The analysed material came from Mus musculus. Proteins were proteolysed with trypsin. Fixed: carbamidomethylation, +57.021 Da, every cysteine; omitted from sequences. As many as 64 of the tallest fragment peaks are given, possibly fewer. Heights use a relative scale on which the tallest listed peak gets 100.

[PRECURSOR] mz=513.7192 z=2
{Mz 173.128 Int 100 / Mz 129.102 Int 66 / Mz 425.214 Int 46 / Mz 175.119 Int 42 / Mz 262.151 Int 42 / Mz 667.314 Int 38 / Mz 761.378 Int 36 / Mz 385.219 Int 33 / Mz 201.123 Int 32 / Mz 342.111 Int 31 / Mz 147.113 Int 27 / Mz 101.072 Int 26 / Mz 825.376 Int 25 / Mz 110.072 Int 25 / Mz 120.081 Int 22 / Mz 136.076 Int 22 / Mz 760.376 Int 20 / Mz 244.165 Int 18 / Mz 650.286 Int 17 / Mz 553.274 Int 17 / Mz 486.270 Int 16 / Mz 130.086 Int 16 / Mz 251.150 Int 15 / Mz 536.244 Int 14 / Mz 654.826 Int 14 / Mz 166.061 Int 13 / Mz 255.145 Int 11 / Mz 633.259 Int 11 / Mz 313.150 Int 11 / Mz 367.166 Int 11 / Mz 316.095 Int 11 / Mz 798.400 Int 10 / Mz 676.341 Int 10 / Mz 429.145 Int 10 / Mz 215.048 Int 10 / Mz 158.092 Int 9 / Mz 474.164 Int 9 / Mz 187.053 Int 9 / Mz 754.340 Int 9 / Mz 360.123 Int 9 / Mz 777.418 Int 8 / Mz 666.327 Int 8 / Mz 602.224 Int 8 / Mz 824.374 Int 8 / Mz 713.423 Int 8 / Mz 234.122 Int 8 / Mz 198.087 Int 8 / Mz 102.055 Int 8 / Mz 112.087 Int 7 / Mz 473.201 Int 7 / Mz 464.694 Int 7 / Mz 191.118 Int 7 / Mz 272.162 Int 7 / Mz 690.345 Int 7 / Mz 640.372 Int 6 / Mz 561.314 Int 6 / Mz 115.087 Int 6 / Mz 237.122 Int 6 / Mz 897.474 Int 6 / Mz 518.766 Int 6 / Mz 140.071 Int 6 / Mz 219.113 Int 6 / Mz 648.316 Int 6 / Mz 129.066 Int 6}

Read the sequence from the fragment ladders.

The neutral mass of the precursor (m/z 513.7192, 2+) is 1025.424 Da.

y ladder, starting at 19.018 for water plus a proton, read from the C-terminus:
y1 175.119: +156.101 = R
y2 262.151: +87.032 = S
y3 425.214: +163.063 = Y
y4 553.274: +128.060 = Q
y5 667.314: +114.040 = N
From: last y ion; to: whole peptide (MH+); difference: 359.12 = an open gap

Beginning at a proton (1.007), read the b ions from the N-terminus:
b? 360.123: +359.116 = an open gap
b? 474.164: +114.041 = N
b? 602.224: +128.060 = Q
Going from the last b ion to the whole peptide (MH+ minus water): 406.20 = an open gap

These steps get as far as [359.116 Da]NQYSR, leaving the gaps open.

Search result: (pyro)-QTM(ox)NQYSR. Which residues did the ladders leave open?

- (pyro)-QTM(ox): calculated 359.115, observed 359.116
Total: 1025.424 Da calculated, 1025.424 Da from the precursor.

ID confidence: confident
Ion assignments: y1 = 175.119, y2 = 262.151, y3 = 425.214, y4 = 553.274, y5 = 667.314, b3 = 360.123, b4 = 474.164, b5 = 602.224, y1-NH3 = 158.092, y4-NH3 = 536.244, y5-NH3 = 650.286, b3-H2O = 342.111, immonium Q = 101.072, immonium R-NH3 = 112.087, immonium Y = 136.076